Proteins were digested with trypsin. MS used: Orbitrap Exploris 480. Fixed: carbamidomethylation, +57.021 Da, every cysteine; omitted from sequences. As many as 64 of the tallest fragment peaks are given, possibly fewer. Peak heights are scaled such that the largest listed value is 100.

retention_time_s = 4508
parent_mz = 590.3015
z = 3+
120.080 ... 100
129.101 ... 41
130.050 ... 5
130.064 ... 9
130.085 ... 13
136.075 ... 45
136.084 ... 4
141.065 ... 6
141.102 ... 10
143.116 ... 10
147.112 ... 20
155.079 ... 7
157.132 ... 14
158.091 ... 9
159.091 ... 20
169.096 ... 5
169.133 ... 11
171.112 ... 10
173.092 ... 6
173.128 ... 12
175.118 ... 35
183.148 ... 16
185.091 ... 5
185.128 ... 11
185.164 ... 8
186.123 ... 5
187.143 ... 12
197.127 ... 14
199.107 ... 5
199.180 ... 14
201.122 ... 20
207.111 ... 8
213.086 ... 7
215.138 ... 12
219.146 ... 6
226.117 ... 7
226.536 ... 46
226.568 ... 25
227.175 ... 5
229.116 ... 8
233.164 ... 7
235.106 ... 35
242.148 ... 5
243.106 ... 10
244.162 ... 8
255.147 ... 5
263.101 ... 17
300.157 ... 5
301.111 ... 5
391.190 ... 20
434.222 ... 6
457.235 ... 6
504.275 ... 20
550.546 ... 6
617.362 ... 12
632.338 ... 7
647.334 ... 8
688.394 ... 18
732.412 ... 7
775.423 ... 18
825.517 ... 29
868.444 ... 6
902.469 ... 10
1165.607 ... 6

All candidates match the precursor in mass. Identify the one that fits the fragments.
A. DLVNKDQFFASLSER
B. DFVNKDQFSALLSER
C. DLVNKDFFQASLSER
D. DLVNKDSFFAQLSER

Best fit: B

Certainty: 0.99
Matched peaks: 175.118 y1, 391.190 y3, 504.275 y4, 617.362 y5, 688.394 y6, 775.423 y7, 647.334 y11^2, 263.101 b2, 158.091 y1-NH3, 235.106 a2, 457.235 int VNKD, 120.080 F immonium